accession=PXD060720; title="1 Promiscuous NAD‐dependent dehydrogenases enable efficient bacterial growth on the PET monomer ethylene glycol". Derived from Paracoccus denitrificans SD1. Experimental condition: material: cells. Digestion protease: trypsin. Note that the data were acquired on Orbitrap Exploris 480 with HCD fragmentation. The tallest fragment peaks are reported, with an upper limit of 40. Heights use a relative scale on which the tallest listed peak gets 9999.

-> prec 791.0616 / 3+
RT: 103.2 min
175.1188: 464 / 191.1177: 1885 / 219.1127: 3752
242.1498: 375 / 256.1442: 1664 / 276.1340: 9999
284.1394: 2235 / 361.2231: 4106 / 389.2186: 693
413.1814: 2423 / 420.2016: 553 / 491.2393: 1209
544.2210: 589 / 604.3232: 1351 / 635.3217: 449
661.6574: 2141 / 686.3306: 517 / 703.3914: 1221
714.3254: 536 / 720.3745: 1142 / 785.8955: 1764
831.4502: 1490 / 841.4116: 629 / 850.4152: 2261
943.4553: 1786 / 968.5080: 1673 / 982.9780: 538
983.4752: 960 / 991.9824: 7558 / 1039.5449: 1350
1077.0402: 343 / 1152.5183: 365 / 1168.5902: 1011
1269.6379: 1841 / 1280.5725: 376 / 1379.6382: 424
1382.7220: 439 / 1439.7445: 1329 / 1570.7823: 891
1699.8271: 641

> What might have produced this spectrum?
FAGLPWEMGLTEAHQVLAMNR, probability 0.99

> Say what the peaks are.
276.1340	b3
991.9824	y17^2
361.2231	a4
219.1127	b2
413.1814	int. PWE
850.4152	y15^2
284.1394	int. PW
191.1177	a2
1269.6379	y11
943.4553	y16^2
785.8955	y14^2
968.5080	y8
256.1442	int. PW-28
831.4502	y7
604.3232	y5
1039.5449	y9
1439.7445	y13
703.3914	y6
491.2393	y4
720.3745	y13^2
1168.5902	y10
983.4752	y17-17^2
1570.7823	y14
389.2186	b4
1699.8271	y15
841.4116	y15-18^2
544.2210	int. PWEM
420.2016	y3
982.9780	y17-18^2
714.3254	int. PWEMGL
175.1188	y1
635.3217	y11^2
1382.7220	y12
242.1498	int. AGL
1077.0402	y19^2

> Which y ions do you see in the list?
y1, y3, y4, y5, y6, y7, y8, y9, y10, y11, y12, y13, y14, y15, y16, y17 and y19.

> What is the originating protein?
Glutamate synthase [NADPH] large chain (Pden_0488, A1AZA6), residues 1073 to 1093.

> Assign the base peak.
Ion: b3. m/z: 276.1340. Corresponds to the first 3 residues (FAG), charge 1+.

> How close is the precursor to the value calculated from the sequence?
Theoretical m/z = 791.0610, thus error = +0.7 ppm.